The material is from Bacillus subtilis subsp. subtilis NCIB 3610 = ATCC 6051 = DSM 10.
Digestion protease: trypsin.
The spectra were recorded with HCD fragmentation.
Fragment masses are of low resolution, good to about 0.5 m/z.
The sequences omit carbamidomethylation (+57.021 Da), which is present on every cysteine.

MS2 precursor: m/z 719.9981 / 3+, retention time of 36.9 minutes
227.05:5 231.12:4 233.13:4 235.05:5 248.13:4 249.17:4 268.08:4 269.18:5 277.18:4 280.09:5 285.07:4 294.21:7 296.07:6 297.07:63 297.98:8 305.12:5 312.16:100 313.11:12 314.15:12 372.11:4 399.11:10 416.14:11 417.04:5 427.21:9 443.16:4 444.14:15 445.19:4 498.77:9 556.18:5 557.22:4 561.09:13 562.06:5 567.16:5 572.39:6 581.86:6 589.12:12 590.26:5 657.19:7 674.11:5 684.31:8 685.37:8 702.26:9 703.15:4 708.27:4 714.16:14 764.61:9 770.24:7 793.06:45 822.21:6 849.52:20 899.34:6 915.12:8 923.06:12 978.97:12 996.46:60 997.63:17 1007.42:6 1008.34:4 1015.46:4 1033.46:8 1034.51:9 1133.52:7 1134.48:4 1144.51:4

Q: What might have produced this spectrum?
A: QGQFLGCSFHPELTEDHR [99%]

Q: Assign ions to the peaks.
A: y2 (312.16), y3 (427.21), y5 (657.19), y6 (770.24), y7 (899.34), y8 (996.46), y8^2 (498.77), y9 (1133.52), y11^2 (684.31), y12^2 (764.61), y13^2 (793.06), y14^2 (849.52), y15^2 (923.06), y17^2 (1015.46), b3 (314.15), b10^2 (581.86), y2-H2O (294.21), b3-H2O (296.07), b3-NH3 (297.07), b4-H2O (443.16), b4-NH3 (444.14), b10-H2O (1144.51), parent-H2O^3 (714.16), b4-NH3 M+1 (445.19), y8 M+1 (997.63), y9 M+1 (1134.48)

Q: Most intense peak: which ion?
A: Assignment for m/z 312.16: y2, i.e. the last 2 residues (HR), charge 1+.